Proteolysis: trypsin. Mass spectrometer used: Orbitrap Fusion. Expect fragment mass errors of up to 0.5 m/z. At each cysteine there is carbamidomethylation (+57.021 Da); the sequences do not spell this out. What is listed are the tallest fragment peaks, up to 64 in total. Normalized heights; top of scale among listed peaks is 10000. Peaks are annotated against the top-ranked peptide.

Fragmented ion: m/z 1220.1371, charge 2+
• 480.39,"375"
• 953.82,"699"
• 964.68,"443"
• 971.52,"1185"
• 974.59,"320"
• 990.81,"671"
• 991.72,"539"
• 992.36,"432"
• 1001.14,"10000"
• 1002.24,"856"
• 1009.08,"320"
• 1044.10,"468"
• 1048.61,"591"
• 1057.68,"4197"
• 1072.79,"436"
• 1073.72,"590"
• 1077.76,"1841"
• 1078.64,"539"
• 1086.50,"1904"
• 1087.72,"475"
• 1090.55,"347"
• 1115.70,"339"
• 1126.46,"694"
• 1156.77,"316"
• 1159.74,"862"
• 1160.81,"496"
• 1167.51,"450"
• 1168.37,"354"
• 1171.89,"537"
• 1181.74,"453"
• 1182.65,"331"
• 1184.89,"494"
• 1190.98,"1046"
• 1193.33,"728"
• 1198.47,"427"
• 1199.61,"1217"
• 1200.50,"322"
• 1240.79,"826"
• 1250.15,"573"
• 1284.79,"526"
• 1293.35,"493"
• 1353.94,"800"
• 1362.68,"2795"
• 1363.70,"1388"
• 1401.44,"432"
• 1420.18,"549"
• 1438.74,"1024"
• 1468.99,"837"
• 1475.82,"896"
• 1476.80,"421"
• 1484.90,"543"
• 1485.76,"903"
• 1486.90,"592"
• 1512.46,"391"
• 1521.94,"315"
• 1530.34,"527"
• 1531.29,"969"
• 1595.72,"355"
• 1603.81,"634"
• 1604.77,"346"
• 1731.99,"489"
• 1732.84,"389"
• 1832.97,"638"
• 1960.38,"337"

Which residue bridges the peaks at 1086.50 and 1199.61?
Observed 113.11, residue mass 113.08, matched to leucine or isoleucine (L/I).

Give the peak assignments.
480.39 -> y4, 971.52 -> y8, 1086.50 -> y9 +D, 1199.61 -> y10 +L, 1362.68 -> y11 +Y, 1475.82 -> y12 +I, 1603.81 -> y13 +Q, 1832.97 -> y15 +TQ, 1001.14 -> y17²⁺ +PA, 1057.68 -> y18²⁺ +I, 964.68 -> b9, 1077.76 -> b10 +I, 1240.79 -> b11 +Y, 1353.94 -> b12 +L, 1468.99 -> b13 +D, 1181.74 -> y10-H2O, 1048.61 -> y18-H2O²⁺, 1078.64 -> b10 iso1, 1200.50 -> y10 iso1, 1363.70 -> y11 iso1, 1476.80 -> y12 iso1, 1604.77 -> y13 iso1

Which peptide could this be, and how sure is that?
VLIIPATQQIYLDCMEAGYLK, 0.99

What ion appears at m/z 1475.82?
Identity of m/z 1475.82: y12 - the last 12 residues (IYLDCMEAGYLK), charge 1+.